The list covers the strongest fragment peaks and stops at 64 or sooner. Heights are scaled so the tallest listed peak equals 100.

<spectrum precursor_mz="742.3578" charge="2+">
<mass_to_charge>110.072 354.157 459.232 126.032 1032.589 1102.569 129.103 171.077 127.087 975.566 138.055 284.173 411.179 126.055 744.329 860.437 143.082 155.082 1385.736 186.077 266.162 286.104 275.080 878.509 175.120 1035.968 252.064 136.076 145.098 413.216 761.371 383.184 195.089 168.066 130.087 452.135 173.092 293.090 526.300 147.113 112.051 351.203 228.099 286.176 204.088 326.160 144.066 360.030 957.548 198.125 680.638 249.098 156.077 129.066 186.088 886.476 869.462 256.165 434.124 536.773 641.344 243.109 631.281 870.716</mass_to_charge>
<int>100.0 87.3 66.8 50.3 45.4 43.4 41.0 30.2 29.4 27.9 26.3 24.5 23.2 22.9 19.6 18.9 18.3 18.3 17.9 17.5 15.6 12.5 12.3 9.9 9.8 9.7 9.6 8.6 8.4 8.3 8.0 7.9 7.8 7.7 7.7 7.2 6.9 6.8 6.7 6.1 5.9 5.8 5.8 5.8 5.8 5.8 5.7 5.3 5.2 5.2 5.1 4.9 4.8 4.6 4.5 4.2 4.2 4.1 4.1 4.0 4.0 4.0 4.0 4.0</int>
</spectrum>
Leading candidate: S(ph)FHGPGPVVLEHK, probability 99%
PTMs: phosphorylation on S1
Elemental formula: C65H99N18O20P
Calculated mass: 1482.7021 Da
Mass error: -0.7 ppm
Bond coverage: 7 of 12
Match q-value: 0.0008
Taxon: Exaiptasia diaphana
Peak identities: 110.07: immonium H, 127.09: internal GP-CO, 129.10: y1-H2O, 130.09: y1-NH3, 147.11: y1, 155.08: internal GP, 195.09: internal HG, 266.16: y2-H2O, 284.17: y2, 351.20: internal PGPV, 354.16: b3-H3PO4, 411.18: b4-H3PO4, 413.22: y3, 434.12: b3-H2O, 452.14: b3, 526.30: y4, 761.37: b8-H3PO4, 860.44: b9-H3PO4, 878.51: y8, 957.55: y9-H2O, 975.57: y9, 1032.59: y10, 1102.57: b11-H3PO4

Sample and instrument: Sample source (organism): Exaiptasia diaphana. Phosphoproteomics of the sea anemone Aiptasia comparing aposymbiotic (symbiont-free) and symbiotic anemones. Recorded for this sample: material: whole anemones; extract: TiO2 phosphopeptide enrichment after high pH fractionation. Protein digestion was performed with trypsin. Where isotope peaks gave a fragment's charge, it was converted to its singly charged m/z.